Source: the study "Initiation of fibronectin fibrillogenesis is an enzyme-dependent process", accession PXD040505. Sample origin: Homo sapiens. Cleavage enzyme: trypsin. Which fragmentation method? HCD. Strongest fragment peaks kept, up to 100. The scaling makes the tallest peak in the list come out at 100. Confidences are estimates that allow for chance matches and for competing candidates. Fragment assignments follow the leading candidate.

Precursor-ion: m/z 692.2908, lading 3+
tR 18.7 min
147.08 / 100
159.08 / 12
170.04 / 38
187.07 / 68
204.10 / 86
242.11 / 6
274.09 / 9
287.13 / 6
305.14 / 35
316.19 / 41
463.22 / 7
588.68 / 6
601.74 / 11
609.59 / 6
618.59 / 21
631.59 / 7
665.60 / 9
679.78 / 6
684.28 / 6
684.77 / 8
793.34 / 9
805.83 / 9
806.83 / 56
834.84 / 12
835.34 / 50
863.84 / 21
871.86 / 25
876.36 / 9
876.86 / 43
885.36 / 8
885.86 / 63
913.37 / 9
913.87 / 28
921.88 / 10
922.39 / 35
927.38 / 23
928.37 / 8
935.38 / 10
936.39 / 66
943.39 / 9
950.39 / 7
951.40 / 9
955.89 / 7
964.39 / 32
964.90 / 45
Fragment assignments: 147.08 y1, 204.10 y2, 305.14 y3, 463.22 y5, 601.74 b10++, 806.83 b14++, 835.34 b15++, 885.86 b16++, 936.39 b17++, 964.90 b18++, 187.07 y2-NH3, 287.13 y3-H2O, 684.77 b12-H2O++, 876.86 b16-H2O++, 927.38 b17-H2O++, 955.89 b18-H2O++, 159.08 int GT
Peptide: C[+57.0215]DNC[+57.0215]RRPGGEPSPEGTTGQ
Confidence in the match: fairly confident
Molecular formula: C79H127N29O33S2
Theoretical neutral mass: 2073.8593 Da
Intensity explained: 63%
Species: Homo sapiens
Neutral mass: 2073.851 Da
Specificity: one end was not made by the enzyme
Order taken from the database: C1-E10, P11-E14